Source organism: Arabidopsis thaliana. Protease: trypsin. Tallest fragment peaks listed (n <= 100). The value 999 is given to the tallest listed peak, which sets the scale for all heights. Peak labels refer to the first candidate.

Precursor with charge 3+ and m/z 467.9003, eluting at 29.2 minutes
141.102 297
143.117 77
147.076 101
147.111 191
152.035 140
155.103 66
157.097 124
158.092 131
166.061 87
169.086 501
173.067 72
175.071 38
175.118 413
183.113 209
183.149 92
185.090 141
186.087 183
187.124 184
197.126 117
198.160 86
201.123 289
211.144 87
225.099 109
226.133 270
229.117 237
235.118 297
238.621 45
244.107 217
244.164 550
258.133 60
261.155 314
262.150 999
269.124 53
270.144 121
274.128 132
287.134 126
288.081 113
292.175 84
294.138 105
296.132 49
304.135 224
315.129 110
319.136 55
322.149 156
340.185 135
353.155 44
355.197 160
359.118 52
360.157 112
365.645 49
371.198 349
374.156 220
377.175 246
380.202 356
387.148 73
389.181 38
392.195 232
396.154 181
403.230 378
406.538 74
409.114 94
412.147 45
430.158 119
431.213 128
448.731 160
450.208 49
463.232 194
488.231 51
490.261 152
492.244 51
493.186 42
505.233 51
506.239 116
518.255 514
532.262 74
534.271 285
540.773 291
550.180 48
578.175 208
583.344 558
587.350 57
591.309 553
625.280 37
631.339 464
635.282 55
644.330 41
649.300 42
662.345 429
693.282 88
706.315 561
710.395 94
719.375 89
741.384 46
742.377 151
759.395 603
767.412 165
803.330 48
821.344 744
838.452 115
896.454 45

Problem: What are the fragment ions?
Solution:
- y1+ +R, 175.118
- y3+ +VE, 403.230
- y4+ +D, 518.255
- y5+ +I, 631.339
- y6+ +Q, 759.395
- y6++, 380.202
- y7+ +H, 896.454
- y7++, 448.731
- y8++ +S, 492.244
- y9++ +P, 540.773
- y10+++ +H, 406.538
- b2+ +SP, 185.090
- b3+ +H, 322.149
- b5+ +PS, 506.239
- y1-NH3+, 158.092
- y2-NH3+, 287.134
- y6-H2O+, 741.384
- y6-H2O++, 371.198
- y9-NH3++, 532.262
- b6-H2O+, 625.280
- b7-H2O++, 377.175
- a2+, 157.097
- int(SHQ), 353.155
- int(PSHQ), 450.208

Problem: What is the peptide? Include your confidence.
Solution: SPHPSHQIDVER
Estimated probability: 0.99
Other contenders: none found